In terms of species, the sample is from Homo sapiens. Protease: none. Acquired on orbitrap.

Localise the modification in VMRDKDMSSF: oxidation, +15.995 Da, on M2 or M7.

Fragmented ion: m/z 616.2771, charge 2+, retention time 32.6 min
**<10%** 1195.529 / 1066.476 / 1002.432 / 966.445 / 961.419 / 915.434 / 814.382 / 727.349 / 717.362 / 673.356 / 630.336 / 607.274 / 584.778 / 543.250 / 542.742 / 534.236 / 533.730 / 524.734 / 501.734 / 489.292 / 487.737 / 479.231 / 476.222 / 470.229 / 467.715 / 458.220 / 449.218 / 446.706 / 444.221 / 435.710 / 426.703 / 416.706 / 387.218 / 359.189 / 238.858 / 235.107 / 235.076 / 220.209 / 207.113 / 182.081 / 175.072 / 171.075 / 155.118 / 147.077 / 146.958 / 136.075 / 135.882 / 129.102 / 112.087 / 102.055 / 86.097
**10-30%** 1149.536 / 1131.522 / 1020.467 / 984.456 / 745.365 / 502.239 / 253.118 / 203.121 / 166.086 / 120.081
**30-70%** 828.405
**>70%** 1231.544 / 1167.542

Compatible with b4 at 502.239, b5 at 630.336 and b6 at 745.365: M7. Not compatible: M2. Answer: M7 (VMRDKDM[Oxidation]SSF).

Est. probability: 0.99
Peak identities:
- 166.086: y1
- 253.118: y2
- 387.218: b3
- 502.239: b4
- 630.336: b5
- 745.365: b6
- 446.706: b7^2+
- 1066.476: b9
- 533.730: b9^2+
- 235.107: y2-H2O
- 727.349: b6-H2O
- 828.405: b7-CH4SO
- 915.434: b8-CH4SO
- 961.419: b8-H2O
- 524.734: b9-H2O^2+
- 203.121: a2
- 607.274: p-H2O^2+
- 1231.544: p
- 112.087: imm. R-NH3
- 120.081: imm. F